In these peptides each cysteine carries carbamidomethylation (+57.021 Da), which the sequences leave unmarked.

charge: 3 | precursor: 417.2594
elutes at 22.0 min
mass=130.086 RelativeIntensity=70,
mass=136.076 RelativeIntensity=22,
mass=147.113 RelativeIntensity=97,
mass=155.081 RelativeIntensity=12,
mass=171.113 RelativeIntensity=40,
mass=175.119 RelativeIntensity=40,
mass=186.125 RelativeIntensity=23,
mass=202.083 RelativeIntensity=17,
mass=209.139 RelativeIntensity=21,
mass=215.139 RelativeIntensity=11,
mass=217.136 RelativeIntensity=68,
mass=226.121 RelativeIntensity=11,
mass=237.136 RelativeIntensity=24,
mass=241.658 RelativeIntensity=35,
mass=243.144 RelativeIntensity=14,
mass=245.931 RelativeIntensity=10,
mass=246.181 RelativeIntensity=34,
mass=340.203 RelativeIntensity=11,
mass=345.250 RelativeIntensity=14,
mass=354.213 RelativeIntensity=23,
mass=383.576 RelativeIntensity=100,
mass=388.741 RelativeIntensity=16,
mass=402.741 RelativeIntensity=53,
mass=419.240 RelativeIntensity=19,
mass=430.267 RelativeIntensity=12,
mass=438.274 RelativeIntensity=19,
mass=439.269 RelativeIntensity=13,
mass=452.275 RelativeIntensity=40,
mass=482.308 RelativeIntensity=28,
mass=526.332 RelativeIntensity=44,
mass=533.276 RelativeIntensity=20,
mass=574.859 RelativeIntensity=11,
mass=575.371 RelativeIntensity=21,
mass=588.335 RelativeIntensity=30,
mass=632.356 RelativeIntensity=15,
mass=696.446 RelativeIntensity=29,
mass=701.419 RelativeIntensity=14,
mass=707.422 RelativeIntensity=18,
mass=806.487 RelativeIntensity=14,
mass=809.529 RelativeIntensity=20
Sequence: TPGGKLTIHVVK (99%)
Elemental formula: C57H100N16O15
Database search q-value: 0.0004
Observed mass: 1248.756 Da
Order not shown by the fragments: G3-K5, T7-I8
Marked peaks:
- y(1), 147.113
- y(2), 246.181
- y(3), 345.250
- y(4), 482.308
- y(4)++, 241.658
- y(6), 696.446
- y(7), 809.529
- y(10)++, 526.332
- y(11)++, 574.859
- y(11)+++, 383.576
- y(1)-NH3, 130.086
- a(2), 171.113
- int GGK, 243.144

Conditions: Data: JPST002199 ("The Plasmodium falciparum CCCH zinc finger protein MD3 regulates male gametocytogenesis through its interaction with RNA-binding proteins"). The study asks how the CCCH zinc finger protein MD3 controls male gametocyte development in Plasmodium falciparum. Proximity labelling (BioID) of MD3 in gametocytes, followed by mass spectrometry of the biotinylated proteins, was used to map its interaction network. Experimental condition: organism: Plasmodium falciparum. Cleavage enzyme: trypsin. Fragmentation type: HCD.